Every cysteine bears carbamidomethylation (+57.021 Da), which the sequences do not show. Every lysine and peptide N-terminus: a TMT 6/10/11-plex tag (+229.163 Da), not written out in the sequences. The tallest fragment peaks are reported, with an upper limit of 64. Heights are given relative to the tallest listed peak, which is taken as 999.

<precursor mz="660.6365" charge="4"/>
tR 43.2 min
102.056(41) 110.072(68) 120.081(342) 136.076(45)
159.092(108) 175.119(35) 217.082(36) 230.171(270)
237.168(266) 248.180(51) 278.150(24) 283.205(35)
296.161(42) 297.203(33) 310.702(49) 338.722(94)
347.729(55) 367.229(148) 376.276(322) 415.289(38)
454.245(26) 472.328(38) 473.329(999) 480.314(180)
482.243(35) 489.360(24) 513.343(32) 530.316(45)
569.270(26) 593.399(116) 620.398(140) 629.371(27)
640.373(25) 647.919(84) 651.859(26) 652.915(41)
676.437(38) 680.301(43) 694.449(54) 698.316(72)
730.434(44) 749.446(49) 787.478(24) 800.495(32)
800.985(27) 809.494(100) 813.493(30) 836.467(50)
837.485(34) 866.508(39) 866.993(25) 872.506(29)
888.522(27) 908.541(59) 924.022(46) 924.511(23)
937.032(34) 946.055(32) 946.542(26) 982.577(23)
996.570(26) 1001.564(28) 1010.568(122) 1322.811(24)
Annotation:
y1+ +K	376.276
y2+ +P	473.329
y2++	237.168
y3+ +F	620.398
y3++	310.702
y4+ +E	749.446
y5+ +S	836.467
y11++	866.508
y12++ +D	924.022
b1+ +H	367.229
b2+ +I	480.314
b3+ +I	593.399
b3++	297.203
b4+ +T	694.449
b4++	347.729
b6+ +VD	908.541
b8+ +GK	1322.811
b11++ +PPT	809.494
b13++ +WS	946.055
b14++ +E	1010.568
b4-H2O+	676.437
b4-H2O++	338.722
b8-H2O++	652.915
b11-H2O++	800.495
b11-NH3++	800.985
b13-H2O++	937.032
b14-H2O++	1001.564
internal SE	217.082
internal PPT-H2O	278.150
internal PPT	296.161
internal GK	415.289
internal PPTW	482.243
internal DGK	530.316
internal PPTWS	569.270
internal PPTWSE	698.316
imm. E	102.056
imm. H	110.072
imm. F	120.081
imm. W	159.092
cleaved tag	230.171
Candidate peptides:
1. HIITVDGKPPTWSEFPK - 99%
Mods: only the fixed ones
Bond coverage: 13 of 16
From protein: Fatty acid CoA ligase Acsl3 (Acsl3, Q63151)
Observed mass: 2638.517 Da

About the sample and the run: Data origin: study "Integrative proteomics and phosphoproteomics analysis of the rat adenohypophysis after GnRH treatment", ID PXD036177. Species sampled: Rattus norvegicus. Sample details: material: adenohypophysis; multiplexed conditions: negative control and GnRH (gonadorelin) treated. Cleavage enzyme: trypsin. The instrument was Q Exactive HF, and the fragmentation method was HCD.